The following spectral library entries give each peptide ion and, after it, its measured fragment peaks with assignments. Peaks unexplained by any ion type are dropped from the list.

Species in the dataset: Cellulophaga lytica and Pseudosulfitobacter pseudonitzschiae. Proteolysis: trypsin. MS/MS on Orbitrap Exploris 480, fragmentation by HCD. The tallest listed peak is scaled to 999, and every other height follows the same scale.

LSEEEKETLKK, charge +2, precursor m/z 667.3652
102.055	82 <E immonium>
129.103	537 <y1-H2O>
130.086	161 <y1-NH3>
147.113	410 <y1>
173.127	137 <a2>
183.112	51 <b2-H2O>
199.070	38 <internal-SE-H2O>
201.123	167 <b2>
217.081	35 <internal-SE>
231.096	52 <internal-ET>
240.133	43 <internal-EK-H2O>
258.143	79 <internal-EK>
259.092	42 <internal-EE>
275.208	139 <y2>
312.154	79 <b3-H2O>
330.164	38 <b3>
459.207	66 <b4>
475.166	50 <internal-SEEE>
489.343	156 <y4>
493.774	97 <y8-H2O^2>
502.783	76 <y8^2>
558.300	180 <y9-H2O^2>
567.307	400 <y9^2>
588.242	56 <b5>
594.300	51 <b10^2>
600.367	46 <y5-H2O>
601.806	124 <y10-H2O^2>
610.823	999 <y10^2>
618.371	97 <y5>
658.358	526 <parent-H2O^2>
716.340	37 <b6>
746.480	180 <y6>
845.374	121 <b7>
875.522	191 <y7>
928.416	81 <b8-H2O>
946.435	173 <b8>
1004.559	209 <y8>
1041.494	92 <b9-H2O>
1059.530	198 <b9>
1133.615	204 <y9>
1187.611	161 <b10>
1220.636	179 <y10>
Certainty: 0.99